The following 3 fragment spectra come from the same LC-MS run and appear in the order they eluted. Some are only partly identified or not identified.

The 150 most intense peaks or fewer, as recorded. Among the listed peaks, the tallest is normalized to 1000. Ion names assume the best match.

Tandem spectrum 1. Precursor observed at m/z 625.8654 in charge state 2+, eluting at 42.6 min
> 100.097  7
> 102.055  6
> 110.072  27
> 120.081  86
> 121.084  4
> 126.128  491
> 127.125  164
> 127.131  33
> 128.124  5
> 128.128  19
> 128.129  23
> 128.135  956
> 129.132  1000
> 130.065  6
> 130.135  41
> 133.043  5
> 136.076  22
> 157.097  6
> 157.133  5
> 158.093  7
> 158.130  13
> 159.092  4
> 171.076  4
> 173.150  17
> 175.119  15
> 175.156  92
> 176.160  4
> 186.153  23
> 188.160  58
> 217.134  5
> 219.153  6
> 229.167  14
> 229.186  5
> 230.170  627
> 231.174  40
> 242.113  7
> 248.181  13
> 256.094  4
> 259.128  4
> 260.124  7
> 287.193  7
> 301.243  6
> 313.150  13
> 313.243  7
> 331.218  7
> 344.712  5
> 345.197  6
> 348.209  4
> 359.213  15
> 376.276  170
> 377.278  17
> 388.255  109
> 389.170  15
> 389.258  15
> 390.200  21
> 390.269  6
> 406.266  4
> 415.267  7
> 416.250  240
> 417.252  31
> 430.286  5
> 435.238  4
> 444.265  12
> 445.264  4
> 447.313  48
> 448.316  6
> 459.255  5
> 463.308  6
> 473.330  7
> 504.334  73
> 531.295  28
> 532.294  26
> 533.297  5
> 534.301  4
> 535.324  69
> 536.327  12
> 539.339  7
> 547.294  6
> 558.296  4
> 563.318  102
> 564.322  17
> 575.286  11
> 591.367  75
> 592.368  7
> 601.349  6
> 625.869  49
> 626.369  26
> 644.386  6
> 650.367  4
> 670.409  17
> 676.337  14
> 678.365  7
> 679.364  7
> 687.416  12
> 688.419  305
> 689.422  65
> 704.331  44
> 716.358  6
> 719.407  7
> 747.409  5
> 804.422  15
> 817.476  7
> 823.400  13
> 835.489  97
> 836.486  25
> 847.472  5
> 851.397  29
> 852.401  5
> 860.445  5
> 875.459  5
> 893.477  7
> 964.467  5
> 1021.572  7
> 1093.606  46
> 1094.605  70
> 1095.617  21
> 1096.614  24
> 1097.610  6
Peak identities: 376.28 y1, 447.31 y2, 504.33 y3, 591.37 y4, 688.42 y5, 344.71 y5²⁺, 835.49 y6, 416.25 b1, 563.32 b2, 747.41 b4, 804.42 b5, 875.46 b6, 430.29 y2-NH3, 670.41 y5-H2O, 817.48 y6-H2O, 388.26 a1, 535.32 a2, 719.41 a4, 847.47 a6, 625.87 precursor²⁺, 242.11 internal PSG, 313.15 internal PSGA, 120.08 Imm-F, 159.09 Imm-W, 230.17 tag ion, 126.13 reporter ion, 127.13 reporter ion, 127.13 reporter ion, 128.12 reporter ion, 128.13 reporter ion, 128.13 reporter ion, 128.14 reporter ion, 129.13 reporter ion, 130.14 reporter ion, 121.08 Imm-F 13C, 231.17 tag ion 13C, 377.28 y1 13C, 389.26 a1 13C, 417.25 b1 13C, 448.32 y2 13C, 536.33 a2 13C, 564.32 b2 13C, 592.37 y4 13C, 626.37 precursor²⁺ 13C, 689.42 y5 13C, 836.49 y6 13C
Peptide call: (tmt)-WFPSGAK(tmt)
Confidence: firm
Monoisotopic mass: 1249.7225 Da | Precursor error: -5.0 ppm | Share of listed intensity explained: 84% | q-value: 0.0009 | Observed mass: 1249.716 Da

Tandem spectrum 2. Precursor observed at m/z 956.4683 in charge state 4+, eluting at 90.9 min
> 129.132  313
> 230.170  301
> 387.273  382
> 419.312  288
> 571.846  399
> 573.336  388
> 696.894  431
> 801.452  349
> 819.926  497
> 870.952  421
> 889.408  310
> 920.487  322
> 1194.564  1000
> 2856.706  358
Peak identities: 387.27 y3, 573.34 y5, 801.45 y7, 1194.56 y10, 571.85 b6²⁺, 696.89 b8²⁺, 819.93 b10²⁺, 230.17 tag ion, 129.13 reporter ion
Peptide call: (tmt)-TDEK(tmt)PLYSMDTVASSENMGIYDDIDADVLR at M+1
Confidence: tentative
Observed mass: 3821.844 Da (M+1 peak)

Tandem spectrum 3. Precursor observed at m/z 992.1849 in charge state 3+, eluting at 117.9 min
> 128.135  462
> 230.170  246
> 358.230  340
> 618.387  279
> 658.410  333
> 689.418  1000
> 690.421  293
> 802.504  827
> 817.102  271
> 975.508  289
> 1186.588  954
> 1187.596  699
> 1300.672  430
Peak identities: 1186.59 y10, 358.23 b1, 618.39 b3, 689.42 b4, 802.50 b5, 230.17 tag ion, 128.14 reporter ion, 690.42 b4 13C, 1187.60 y10 13C
Peptide call: (tmt)-QLFALSGTAEEQGILPDELANVIC(cam)R at M+1
Confidence: tentative
Observed mass: 2973.533 Da (M+1 peak)

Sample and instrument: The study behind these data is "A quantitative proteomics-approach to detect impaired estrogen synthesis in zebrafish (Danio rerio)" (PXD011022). The specimen is from Danio rerio. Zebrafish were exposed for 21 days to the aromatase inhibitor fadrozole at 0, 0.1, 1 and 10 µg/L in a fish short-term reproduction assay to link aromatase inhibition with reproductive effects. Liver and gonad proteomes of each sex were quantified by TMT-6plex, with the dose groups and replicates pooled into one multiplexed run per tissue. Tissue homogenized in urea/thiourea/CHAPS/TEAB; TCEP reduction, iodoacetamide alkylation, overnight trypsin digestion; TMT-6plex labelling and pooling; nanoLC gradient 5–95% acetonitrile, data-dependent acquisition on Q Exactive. Recorded for this sample: material: testis; time: 21 days exposure. Proteolysis was carried out with trypsin. MS used: Q Exactive.